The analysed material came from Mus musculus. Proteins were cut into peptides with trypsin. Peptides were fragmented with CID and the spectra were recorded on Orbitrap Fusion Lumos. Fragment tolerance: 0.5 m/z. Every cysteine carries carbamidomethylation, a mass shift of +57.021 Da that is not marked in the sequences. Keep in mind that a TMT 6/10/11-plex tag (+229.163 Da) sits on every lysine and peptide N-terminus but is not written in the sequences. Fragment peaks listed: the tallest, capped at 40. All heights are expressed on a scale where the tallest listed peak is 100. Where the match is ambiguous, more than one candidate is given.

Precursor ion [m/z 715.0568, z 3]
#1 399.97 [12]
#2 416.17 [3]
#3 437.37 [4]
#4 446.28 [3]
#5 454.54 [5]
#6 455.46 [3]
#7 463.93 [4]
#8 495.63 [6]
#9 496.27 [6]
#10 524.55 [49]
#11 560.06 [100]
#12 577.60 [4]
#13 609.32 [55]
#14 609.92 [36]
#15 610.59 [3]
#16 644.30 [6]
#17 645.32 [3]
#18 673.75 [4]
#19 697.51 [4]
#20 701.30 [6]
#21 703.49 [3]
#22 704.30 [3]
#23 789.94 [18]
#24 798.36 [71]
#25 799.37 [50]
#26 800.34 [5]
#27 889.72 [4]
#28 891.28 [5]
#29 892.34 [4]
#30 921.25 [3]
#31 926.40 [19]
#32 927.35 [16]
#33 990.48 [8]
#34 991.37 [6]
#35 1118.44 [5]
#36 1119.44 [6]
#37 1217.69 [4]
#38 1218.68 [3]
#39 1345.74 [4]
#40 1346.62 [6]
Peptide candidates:
#1 QLFDSAVGAVQPGPMLQR: fairly high
Mods: only the fixed ones
Formula: C92[13C]4H156N25[15N]O27S
Error: +1.3 ppm
Matched intensity: 59%
Precursor neutral mass: 2142.149 Da
Residues the ladder does not order: Q1-A6, G8-A9, P14-M15, L16-R18
Identified fragments: 416.17 = y3+ | 644.30 = y5+ | 701.30 = y6+ | 798.36 = y7+ | 399.97 = y7++ | 926.40 = y8+ | 891.28 = b6+ | 990.48 = b7+ | 1118.44 = b9+ | 560.06 = b9++ | 1217.69 = b10+ | 609.32 = b10++ | 1345.74 = b11+ | 789.94 = b14-H2O++ | 645.32 = y5+ 13C | 991.37 = b7+ 13C | 1218.68 = b10+ 13C